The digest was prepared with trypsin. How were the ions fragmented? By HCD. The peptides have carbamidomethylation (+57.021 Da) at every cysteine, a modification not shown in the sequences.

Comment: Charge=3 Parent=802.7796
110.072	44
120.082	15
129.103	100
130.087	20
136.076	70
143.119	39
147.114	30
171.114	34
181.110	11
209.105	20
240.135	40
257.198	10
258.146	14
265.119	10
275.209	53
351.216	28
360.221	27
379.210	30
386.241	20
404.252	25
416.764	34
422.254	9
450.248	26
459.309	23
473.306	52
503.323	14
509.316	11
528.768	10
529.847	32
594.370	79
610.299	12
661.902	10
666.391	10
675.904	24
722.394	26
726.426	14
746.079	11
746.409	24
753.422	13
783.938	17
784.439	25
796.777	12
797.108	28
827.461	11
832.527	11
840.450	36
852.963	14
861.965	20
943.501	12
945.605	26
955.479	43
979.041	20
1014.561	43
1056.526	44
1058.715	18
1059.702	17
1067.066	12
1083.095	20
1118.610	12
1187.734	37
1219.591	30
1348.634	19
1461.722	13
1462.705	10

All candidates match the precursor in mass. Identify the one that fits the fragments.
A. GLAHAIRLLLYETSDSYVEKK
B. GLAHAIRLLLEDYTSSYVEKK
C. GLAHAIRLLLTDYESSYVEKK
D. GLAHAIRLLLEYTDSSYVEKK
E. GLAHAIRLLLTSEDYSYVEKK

D, peptide GLAHAIRLLLEYTDSSYVEKK. Matched ions (b and y): 27 for A, 28 for B, 24 for C, 33 for D and 22 for E.

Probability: 0.99
Assigned peaks:
110.072 imm(H)
129.103 y1-18
130.087 y1-17
136.076 imm(Y)
143.119 a2
147.114 y1
171.114 b2
181.110 int(AH-28)
209.105 int(AH)
240.135 int(EK-18)
257.198 y2-18
258.146 int(EK)
265.119 int(YT)
275.209 y2
351.216 b7-18(2+)
360.221 b7(2+)
379.210 b4
386.241 y3-18
404.252 y3
416.764 b8(2+)
422.254 a5
450.248 b5
473.306 b9(2+)
503.323 y4
528.768 y9(2+)
529.847 b10(2+)
594.370 b11(2+)
610.299 y10(2+)
666.391 y5
675.904 b12(2+)
722.394 y18(3+)
726.426 b13(2+)
746.079 y19(3+)
746.409 y19(3+) M+1
753.422 y6
783.938 b14(2+)
784.439 b14(2+) M+1
796.777 precursor-18(3+)
797.108 precursor-17(3+)
827.461 b15(2+)
832.527 b8
840.450 y7
861.965 b16-18(2+)
943.501 b17-18(2+)
945.605 b9
955.479 y8
979.041 y16(2+)
1014.561 y17(2+)
1056.526 y9
1083.095 y18(2+)
1118.610 y19(2+)
1187.734 b11
1219.591 y10
1348.634 y11
1461.722 y12